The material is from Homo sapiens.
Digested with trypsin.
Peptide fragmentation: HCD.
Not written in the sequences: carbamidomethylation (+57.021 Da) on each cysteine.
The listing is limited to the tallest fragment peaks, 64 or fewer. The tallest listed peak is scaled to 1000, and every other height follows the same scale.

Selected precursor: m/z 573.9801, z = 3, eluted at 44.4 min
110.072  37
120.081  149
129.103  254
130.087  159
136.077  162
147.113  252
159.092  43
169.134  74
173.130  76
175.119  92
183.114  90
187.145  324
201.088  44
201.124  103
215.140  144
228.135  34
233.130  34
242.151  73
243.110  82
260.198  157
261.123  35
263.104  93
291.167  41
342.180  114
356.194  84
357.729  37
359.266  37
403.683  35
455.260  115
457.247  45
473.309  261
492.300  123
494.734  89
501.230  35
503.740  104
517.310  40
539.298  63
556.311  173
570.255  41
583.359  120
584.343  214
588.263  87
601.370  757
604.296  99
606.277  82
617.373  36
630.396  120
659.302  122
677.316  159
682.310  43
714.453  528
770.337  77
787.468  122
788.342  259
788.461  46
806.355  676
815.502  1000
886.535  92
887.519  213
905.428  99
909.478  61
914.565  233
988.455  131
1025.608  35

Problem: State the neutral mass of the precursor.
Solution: It is 1718.918 Da, since (m/z − 1.00728) × 3 gives that value.

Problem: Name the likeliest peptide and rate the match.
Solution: DSKTSSAEVTIQNVIK [very strong]

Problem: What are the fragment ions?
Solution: y7 815.502 | y5 601.370 | b8 806.355 | y6 714.453 | int. TI-28 187.145 | y4 473.309 | b8-18 788.342 | y1-18 129.103 | y1 147.113 | y8 914.565 | y5-17 584.343 | y1-17 130.087 | b7 677.316 | y2 260.198 | int. TI 215.140 | b10-18 988.455 | b7-18 659.302 | int. IQNV 455.260 | int. QNV 342.180 | b10^2 503.740 | int. VT 201.124 | b9 905.428 | int. VT-18 183.114 | b10-18^2 494.734 | b6-18 588.263 | int. IQN 356.194 | b6 606.277 | int. QN 243.110 | int. VT-28 173.130 | int. IQ 242.151 | int. AE 201.088 | y3 359.266 | y6^2 357.729 | b8^2 403.683 | y9-18 1025.608 | b5-18 501.230

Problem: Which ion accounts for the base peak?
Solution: At m/z 815.502 the ion is y7, which denotes the last 7 residues (TIQNVIK), charge 1+.

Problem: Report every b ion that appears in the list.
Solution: b6, b7, b8, b9 and b10.